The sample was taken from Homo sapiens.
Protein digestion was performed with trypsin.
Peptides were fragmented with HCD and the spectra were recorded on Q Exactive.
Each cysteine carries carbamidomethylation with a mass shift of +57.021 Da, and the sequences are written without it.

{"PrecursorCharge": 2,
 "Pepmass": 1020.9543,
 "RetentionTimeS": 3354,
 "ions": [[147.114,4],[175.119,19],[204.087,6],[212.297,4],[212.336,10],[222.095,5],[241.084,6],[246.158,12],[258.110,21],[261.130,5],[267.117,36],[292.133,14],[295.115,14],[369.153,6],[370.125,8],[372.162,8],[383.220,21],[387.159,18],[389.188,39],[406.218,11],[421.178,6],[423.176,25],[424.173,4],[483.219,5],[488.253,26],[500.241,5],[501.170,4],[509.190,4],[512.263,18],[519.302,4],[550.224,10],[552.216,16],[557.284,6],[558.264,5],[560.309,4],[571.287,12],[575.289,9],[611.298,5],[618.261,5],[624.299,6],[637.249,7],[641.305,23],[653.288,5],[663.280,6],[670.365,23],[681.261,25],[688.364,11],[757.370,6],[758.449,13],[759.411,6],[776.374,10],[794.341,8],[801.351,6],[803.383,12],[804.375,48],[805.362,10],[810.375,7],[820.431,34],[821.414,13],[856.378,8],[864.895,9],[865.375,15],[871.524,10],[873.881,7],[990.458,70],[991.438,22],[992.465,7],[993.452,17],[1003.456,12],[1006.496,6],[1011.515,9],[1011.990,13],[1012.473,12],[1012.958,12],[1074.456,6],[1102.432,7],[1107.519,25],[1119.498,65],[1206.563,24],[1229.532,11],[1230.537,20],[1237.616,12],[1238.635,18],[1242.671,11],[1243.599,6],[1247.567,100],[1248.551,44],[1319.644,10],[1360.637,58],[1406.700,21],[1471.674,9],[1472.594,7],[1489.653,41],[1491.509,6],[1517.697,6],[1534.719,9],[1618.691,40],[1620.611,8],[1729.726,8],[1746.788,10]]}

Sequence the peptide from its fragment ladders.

The precursor appears at m/z 1020.9543 with charge 2+; its neutral mass is 2039.894 Da.

Start at 19.018 (water plus a proton) and follow the y series from the C-terminus:
y1 175.119: +156.101 = R
y2 246.158: +71.039 = A
y3 383.220: +137.062 = H
y4 512.263: +129.043 = E
y5 641.305: +129.042 = E
y6 804.375: +163.070 = Y
y7 990.458: +186.083 = W
y8 1119.498: +129.040 = E
y9 1247.567: +128.069 = Q
y10 1360.637: +113.070 = L/I
y? 1746.788: +386.151 = a stretch that the mass alone does not identify
MH+ exceeds the last y ion by 294.11, corresponding to perhaps F + M(+15.99), or M + Y (order unknown)

Starting from a proton (1.007), the b series reads from the N-terminus:
b2 295.115: +294.108 = perhaps F + M(+15.99), or M + Y (order unknown)
b3 423.176: +128.061 = Q
b4 552.216: +129.040 = E
b5 681.261: +129.045 = E
b6 794.341: +113.080 = L/I

So far the sequence reads <294.108>QEELQEWYEEHAR, with masses in place of the unread parts. Each L may be isoleucine.

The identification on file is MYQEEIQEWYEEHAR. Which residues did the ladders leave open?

294.108: MY, 294.104 by calculation
Its calculated mass is 2039.868 Da, and the precursor gives 2039.894.

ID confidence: almost certain, 99%
Ion assignments: [(1247.567, "y9"), (990.458, "y7"), (1119.498, "y8"), (1360.637, "y10"), (804.375, "y6"), (1489.653, "y11"), (1618.691, "y12"), (267.117, "a2"), (423.176, "b3"), (681.261, "b5"), (641.305, "y5"), (383.220, "y3"), (258.110, "int. QE"), (1230.537, "y9-17"), (175.119, "y1"), (512.263, "y4"), (552.216, "b4"), (865.375, "y13-17^2+"), (295.115, "b2"), (292.133, "int. YQ"), (246.158, "y2"), (1229.532, "y9-18"), (1746.788, "y13"), (864.895, "y13-18^2+"), (1471.674, "y11-18"), (794.341, "b6"), (1729.726, "y13-17"), (873.881, "y13^2+"), (801.351, "y12-17^2+"), (421.178, "int. YQE"), (500.241, "int. QEEI")]